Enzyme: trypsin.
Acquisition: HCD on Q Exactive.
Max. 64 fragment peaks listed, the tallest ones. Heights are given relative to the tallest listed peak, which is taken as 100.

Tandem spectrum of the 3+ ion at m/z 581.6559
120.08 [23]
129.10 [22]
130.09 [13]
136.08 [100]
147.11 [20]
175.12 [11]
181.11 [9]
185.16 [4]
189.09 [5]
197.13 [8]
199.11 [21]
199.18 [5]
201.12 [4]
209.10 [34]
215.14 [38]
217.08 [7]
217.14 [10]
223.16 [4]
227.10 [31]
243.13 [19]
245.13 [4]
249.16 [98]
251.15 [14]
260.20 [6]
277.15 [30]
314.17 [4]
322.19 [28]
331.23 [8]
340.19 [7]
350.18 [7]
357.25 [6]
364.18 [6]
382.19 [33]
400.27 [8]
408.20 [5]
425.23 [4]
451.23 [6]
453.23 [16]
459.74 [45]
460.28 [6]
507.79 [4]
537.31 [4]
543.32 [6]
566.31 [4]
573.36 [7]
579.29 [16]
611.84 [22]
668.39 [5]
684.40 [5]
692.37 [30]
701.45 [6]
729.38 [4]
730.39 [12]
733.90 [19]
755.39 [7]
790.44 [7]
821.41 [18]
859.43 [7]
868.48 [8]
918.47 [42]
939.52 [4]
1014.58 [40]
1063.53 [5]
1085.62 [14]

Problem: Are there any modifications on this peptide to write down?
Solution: No reportable modification.

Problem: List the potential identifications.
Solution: YIMLHAPTDKLEAIK
Probability correct: 99%
Other contenders: none close

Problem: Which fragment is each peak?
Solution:
m/z 147.11: y1
m/z 260.20: y2
m/z 331.23: y3
m/z 460.28: y4
m/z 573.36: y5
m/z 701.45: y6
m/z 1014.58: y9
m/z 507.79: y9²⁺
m/z 1085.62: y10
m/z 543.32: y10²⁺
m/z 611.84: y11²⁺
m/z 668.39: y12²⁺
m/z 733.90: y13²⁺
m/z 790.44: y14²⁺
m/z 277.15: b2
m/z 408.20: b3
m/z 729.38: b6
m/z 129.10: y1-H2O
m/z 130.09: y1-NH3
m/z 249.16: a2
m/z 181.11: int(HA-CO)
m/z 189.09: int(TD-CO)
m/z 199.11: int(PT)
m/z 209.10: int(HA)
m/z 215.14: int(LE-CO)
m/z 217.08: int(TD)
m/z 217.14: int(IM-CO)
m/z 223.16: int(LH-CO)
m/z 243.13: int(LE)
m/z 245.13: int(IM)
m/z 251.15: int(LH)
m/z 314.17: int(LEA)
m/z 322.19: int(LHA)
m/z 382.19: int(MLH)
m/z 453.23: int(MLHA)
m/z 136.08: imm Y
Probable co-eluting peptide: VGFEGGQMPLK [z=2] - y3 357.25, y7 730.39, y8 859.43, y10 1063.53